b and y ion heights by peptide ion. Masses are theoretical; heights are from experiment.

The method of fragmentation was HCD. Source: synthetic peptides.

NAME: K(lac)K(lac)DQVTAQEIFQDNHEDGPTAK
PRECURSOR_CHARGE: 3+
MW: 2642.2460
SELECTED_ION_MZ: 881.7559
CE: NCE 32
Mass|Abundance|Annotation
147.113|50|y1
201.123|4|b2^2+
218.150|84|y2
319.198|6|y3
372.200|5|b5^2+
401.239|73|b2
416.250|19|y4
422.724|8|b6^2+
427.704|13|y8^2+
458.243|12|b7^2+
473.272|100|y5
484.725|26|y9^2+
516.266|59|b3
522.272|5|b8^2+
542.239|9|y10^2+
586.793|13|b9^2+
588.299|48|y6
606.268|5|y11^2+
643.335|7|b10^2+
644.325|73|b4
679.802|41|y12^2+
717.341|14|y7
736.344|4|y13^2+
743.393|53|b5
800.866|1|y14^2+
844.441|4|b6
854.400|52|y8
864.895|1|y15^2+
900.413|19|y16^2+
915.478|17|b7
950.937|39|y17^2+
968.443|22|y9
1000.471|24|y18^2+
1043.537|7|b8
1083.470|72|y10
1114.509|19|b18^2+
1122.014|18|y20^2+
1172.579|27|b9
1211.529|38|y11
1285.663|12|b10
1358.597|63|y12
1432.732|2|b11
1471.681|9|y13
1728.782|3|y15

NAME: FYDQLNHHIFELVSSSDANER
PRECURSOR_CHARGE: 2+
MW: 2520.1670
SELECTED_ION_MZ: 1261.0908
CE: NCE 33
Mass|Abundance|Annotation
175.119|33|y1
489.242|88|y4
778.333|18|y7
865.365|39|y8
870.919|18|y15^2+
918.410|23|b7
964.433|31|y9
1055.469|54|b8
1077.517|35|y10
1353.628|100|y12
1466.712|68|y13
1557.749|13|b12
1603.771|44|y14
1740.830|19|y15

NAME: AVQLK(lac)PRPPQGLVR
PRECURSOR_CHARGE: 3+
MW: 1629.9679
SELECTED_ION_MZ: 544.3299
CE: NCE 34
Mass|Abundance|Annotation
171.113|13|b2
175.119|18|y1
274.187|1|y2
299.171|19|b3
335.206|1|y6^2+
383.732|6|y7^2+
412.255|3|b4
444.293|1|y4
461.783|2|y8^2+
510.309|100|y9^2+
610.367|40|y10^2+
612.372|1|b5
666.909|56|y11^2+
669.404|2|y6
730.938|62|y12^2+
766.457|20|y7
780.473|1|y13^2+

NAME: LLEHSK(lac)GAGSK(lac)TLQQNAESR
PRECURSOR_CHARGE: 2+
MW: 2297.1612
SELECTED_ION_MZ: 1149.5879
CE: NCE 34
Mass|Abundance|Annotation
175.119|46|y1
227.175|11|b2
262.151|46|y2
391.194|26|y3
462.231|21|y4
493.277|33|b4
576.274|22|y5
580.309|55|b5
704.332|44|y6
780.425|15|b6
832.391|40|y7
837.446|13|b7
908.484|20|b8
945.475|32|y8
1046.522|60|y9
1246.639|16|y10
1333.671|24|y11
1390.692|80|y12
1461.729|33|y13
1518.751|100|y14
1718.867|51|y15
1805.899|48|y16

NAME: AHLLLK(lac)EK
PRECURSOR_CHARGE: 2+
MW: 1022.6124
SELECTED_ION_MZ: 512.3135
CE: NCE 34
Mass|Abundance|Annotation
147.113|21|y1
209.103|100|b2
276.155|12|y2
322.187|31|b3
435.271|11|b4
476.271|32|y3
476.795|27|y7^2+
548.355|6|b5
589.356|24|y4
702.440|41|y5
748.472|3|b6
815.524|63|y6
877.514|1|b7
952.583|1|y7

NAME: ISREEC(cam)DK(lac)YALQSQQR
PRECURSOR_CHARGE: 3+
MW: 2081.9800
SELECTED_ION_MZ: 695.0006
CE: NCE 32
Mass|Abundance|Annotation
175.119|53|y1
201.123|14|b2
303.178|6|y2
308.158|4|b5^2+
415.728|1|y7^2+
431.236|5|y3
445.687|1|b7^2+
518.268|16|y4
545.745|2|b8^2+
615.310|100|b5
646.327|21|y5
654.831|3|y10^2+
719.338|1|b11^2+
734.846|1|y11^2+
759.411|10|y6
826.883|5|b13^2+
890.367|5|b7
941.939|1|y14^2+
985.455|3|y15^2+
993.511|6|y8

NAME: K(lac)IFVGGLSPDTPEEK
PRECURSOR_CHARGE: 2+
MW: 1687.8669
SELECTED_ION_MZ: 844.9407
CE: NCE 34
Mass|Abundance|Annotation
147.113|9|y1
276.155|13|y2
314.207|92|b2
405.198|5|y3
461.276|70|b3
502.251|100|y4
560.344|4|b4
603.298|48|y5
674.387|5|b6
718.325|4|y6
815.378|77|y7
902.410|41|y8
1015.494|9|y9
1072.516|21|y10
1129.537|98|y11
1228.606|32|y12
1375.674|52|y13
1488.758|5|y14

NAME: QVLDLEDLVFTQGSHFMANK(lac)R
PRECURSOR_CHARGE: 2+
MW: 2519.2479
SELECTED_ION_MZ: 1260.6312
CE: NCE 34
Mass|Abundance|Annotation
175.119|17|y1
228.134|25|b2
341.218|10|b3
375.235|8|y2
456.245|20|b4
489.278|11|y3
560.315|20|y4
569.329|6|b5
674.825|4|y11^2+
691.356|22|y5
698.372|4|b6
748.359|5|y12^2+
797.893|2|y13^2+
813.399|17|b7
838.424|24|y6
854.435|5|y14^2+
911.949|2|y15^2+
926.483|8|b8
975.483|22|y7
976.470|9|y16^2+
1025.551|3|b9
1033.012|2|y17^2+
1062.515|14|y8
1119.536|51|y9
1247.595|31|y10
1348.643|64|y11
1495.711|100|y12
1594.779|41|y13
1707.864|17|y14
1822.891|16|y15
1951.933|12|y16

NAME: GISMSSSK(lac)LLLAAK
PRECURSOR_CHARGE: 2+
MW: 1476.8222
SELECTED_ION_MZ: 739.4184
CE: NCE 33
Mass|Abundance|Annotation
147.113|47|y1
171.113|64|b2
218.150|34|y2
258.145|77|b3
289.187|58|y3
402.271|52|y4
515.355|31|y5
628.439|30|y6
828.555|20|y7
915.587|42|y8
1002.619|43|y9
1089.651|100|y10
1220.692|22|y11
1307.724|24|y12

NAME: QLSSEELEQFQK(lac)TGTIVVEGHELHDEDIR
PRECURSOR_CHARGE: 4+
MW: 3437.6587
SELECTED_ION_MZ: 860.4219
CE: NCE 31
Mass|Abundance|Annotation
175.119|30|y1
242.150|42|b2
288.203|100|y2
329.182|14|b3
416.214|2|b4
532.273|17|y4
545.257|7|b5
582.276|6|y9^2+
610.786|19|y10^2+
647.299|11|y5
674.299|15|b6
675.308|29|y11^2+
724.842|13|y12^2+
760.367|9|b12^2+
774.376|45|y13^2+
784.358|11|y6
787.383|23|b7
810.891|9|b13^2+
830.918|10|y14^2+
839.402|3|b14^2+
881.442|10|y15^2+
897.442|7|y7
909.953|33|y16^2+
916.426|14|b8
946.468|3|b16^2+
960.477|78|y17^2+
965.477|2|y24^3+
1008.491|2|y25^3+
1012.819|5|b26^3+
1026.485|16|y8
1060.535|27|y18^2+
1124.564|14|y19^2+
1138.568|6|b20^2+
1163.544|7|y9
1191.553|8|b10
1198.098|4|y20^2+
1220.565|22|y10
1319.611|3|b11
1326.649|7|y22^2+
1448.676|15|y12
1547.745|8|y13
1620.775|1|b13
1632.781|8|b28^2+

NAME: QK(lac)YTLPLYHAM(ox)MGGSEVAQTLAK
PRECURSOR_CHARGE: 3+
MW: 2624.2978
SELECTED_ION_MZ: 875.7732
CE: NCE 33
Mass|Abundance|Annotation
147.113|96|y1
218.150|54|y2
329.182|67|b2
331.234|36|y3
644.340|58|b10^2+
773.871|47|y15^2+
960.471|100|y18^2+
1060.563|52|y11
1149.069|53|y21^2+
1191.604|41|y12
1338.639|56|y13

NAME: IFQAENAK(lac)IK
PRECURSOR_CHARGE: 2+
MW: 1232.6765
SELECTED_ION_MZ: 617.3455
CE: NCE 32
Mass|Abundance|Annotation
147.113|87|y1
260.197|39|y2
261.160|53|b2
389.218|19|b3
460.255|8|b4
460.313|25|y3
487.269|15|y8^2+
531.350|41|y4
560.803|4|y9^2+
589.298|9|b5
645.393|22|y5
703.341|4|b6
774.378|11|b7
774.436|43|y6
845.473|100|y7
973.531|51|y8
1087.578|2|b9
1120.600|10|y9

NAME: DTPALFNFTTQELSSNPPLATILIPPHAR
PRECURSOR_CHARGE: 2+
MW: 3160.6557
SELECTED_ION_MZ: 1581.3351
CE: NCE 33
Mass|Abundance|Annotation
175.119|3|y1
246.156|2|y2
383.215|2|y3
385.172|5|b4
480.268|5|y4
498.256|4|b5
577.320|100|y5
645.324|2|b6
690.405|5|y6
803.489|6|y7
906.436|3|b8
916.573|3|y8
1017.620|3|y9
1088.657|4|y10
1298.794|4|y12
1395.847|29|y13
1509.890|5|y14
1596.922|4|y15
1683.954|6|y16
1797.038|5|y17